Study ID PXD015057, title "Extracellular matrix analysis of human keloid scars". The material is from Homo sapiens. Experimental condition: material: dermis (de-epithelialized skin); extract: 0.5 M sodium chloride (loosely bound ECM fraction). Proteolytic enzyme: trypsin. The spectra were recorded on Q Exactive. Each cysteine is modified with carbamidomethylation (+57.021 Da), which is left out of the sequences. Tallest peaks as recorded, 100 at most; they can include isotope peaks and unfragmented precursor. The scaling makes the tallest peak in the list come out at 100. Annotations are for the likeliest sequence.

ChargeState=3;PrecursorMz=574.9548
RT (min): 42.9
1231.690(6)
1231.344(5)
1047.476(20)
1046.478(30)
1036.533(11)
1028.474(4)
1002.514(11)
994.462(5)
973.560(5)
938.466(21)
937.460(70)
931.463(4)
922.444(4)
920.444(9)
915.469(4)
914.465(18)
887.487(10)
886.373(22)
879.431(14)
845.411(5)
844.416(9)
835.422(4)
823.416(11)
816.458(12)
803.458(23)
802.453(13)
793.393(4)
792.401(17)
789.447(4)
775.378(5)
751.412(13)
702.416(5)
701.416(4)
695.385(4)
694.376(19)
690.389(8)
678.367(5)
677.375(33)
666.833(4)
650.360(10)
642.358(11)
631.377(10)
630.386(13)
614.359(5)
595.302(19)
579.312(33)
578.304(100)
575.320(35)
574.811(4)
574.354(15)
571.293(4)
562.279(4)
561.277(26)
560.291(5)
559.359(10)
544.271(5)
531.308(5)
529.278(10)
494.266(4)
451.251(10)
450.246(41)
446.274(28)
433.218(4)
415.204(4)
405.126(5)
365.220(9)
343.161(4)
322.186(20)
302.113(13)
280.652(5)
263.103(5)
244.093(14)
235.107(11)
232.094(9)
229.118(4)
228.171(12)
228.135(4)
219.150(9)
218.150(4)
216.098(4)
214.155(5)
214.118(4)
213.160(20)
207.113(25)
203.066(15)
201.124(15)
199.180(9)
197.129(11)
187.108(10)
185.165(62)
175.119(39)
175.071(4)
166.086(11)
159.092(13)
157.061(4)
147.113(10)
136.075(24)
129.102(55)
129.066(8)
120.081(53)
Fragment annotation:
| m/z | ion |
|---|---|
| 175.119 | y1 |
| 322.186 | y2 |
| 450.246 | y3 |
| 578.304 | y4 |
| 677.375 | y5 |
| 792.401 | y6 |
| 879.431 | y7 |
| 994.462 | y8 |
| 228.171 | b2 |
| 529.278 | b4 |
| 642.358 | b5 |
| 844.416 | b7 |
| 1046.478 | b9 |
| 433.218 | y3-NH3 |
| 560.291 | y4-H2O |
| 561.277 | y4-NH3 |
| 775.378 | y6-NH3 |
| 1028.474 | b9-H2O |
| 343.161 | internal-DVQ |
| 405.126 | internal-SDSD |
| 120.081 | imm(F) |
| 159.092 | imm(W) |
| 451.251 | y3 iso1 |
| 562.279 | y4-NH3 iso1 |
| 579.312 | y4 iso1 |
| 1047.476 | b9 iso1 |
Peptide candidates:
1. VKWDISDSDVQQFR 0.98
Formula: C76H115N21O25
Error: +3.1 ppm
Matched intensity: 37%
Backbone bonds with an ion: 11 of 13
Precursor neutral mass: 1721.843 Da